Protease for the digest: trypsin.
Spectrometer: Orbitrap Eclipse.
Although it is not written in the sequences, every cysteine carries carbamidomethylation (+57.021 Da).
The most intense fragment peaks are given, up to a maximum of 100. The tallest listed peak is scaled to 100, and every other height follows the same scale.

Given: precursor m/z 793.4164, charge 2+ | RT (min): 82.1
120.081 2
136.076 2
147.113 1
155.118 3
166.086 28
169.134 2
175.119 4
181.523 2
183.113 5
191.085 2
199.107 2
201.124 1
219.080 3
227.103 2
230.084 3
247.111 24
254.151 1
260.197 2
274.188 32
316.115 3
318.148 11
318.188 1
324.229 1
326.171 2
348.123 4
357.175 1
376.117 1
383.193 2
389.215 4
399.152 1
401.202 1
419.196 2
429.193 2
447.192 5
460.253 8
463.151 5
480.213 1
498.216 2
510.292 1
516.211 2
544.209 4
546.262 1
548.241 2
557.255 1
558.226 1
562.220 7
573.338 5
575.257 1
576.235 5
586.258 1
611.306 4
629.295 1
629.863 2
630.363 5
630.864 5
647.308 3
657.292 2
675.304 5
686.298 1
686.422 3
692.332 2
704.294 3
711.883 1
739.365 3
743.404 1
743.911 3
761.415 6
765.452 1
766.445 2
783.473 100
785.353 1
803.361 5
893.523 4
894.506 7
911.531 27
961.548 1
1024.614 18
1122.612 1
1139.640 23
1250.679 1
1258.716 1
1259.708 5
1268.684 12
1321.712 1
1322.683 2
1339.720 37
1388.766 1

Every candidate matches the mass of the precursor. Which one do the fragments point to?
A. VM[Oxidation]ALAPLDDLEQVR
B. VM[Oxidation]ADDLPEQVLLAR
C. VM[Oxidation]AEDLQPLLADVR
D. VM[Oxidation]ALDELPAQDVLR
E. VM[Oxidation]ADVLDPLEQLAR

Option C: VM[Oxidation]AEDLQPLLADVR.

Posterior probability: 0.99
Annotated peaks: y7+ = 783.473 | y12+ = 1339.720 | y2+ = 274.188 | y8+ = 911.531 | b2+ = 247.111 | y10+ = 1139.640 | y9+ = 1024.614 | y11+ = 1268.684 | b3+ = 318.148 | y4+ = 460.253 | y8-NH3+ = 894.506 | b5+ = 562.220 | precursor-CH4SO++ = 761.415 | int(M[Oxidation]AED) = 463.151 | b4+ = 447.192 | y5+ = 573.338 | b6+ = 675.304 | b7+ = 803.361 | b2-CH4SO+ = 183.113 | y3+ = 389.215 | y1+ = 175.119 | b6-CH4SO+ = 611.306 | int(M[Oxidation]AE) = 348.123 | b5-H2O+ = 544.209 | y8-H2O+ = 893.523 | int(M[Oxidation]A) = 219.080 | b7-CH4SO+ = 739.365 | a6+ = 647.308 | int(AED) = 316.115 | y6+ = 686.422 | a4+ = 419.196 | b4-CH4SO+ = 383.193 | b5-CH4SO+ = 498.216 | int(M[Oxidation]A-CO) = 191.085 | b6-H2O+ = 657.292 | y7-NH3+ = 766.445 | b3-CH4SO+ = 254.151 | int(PLLAD) = 510.292 | b7-H2O+ = 785.353 | int(DLQ) = 357.175 | y11-H2O+ = 1250.679 | int(PLL) = 324.229 | y10-NH3+ = 1122.612 | y12-H2O+ = 1321.712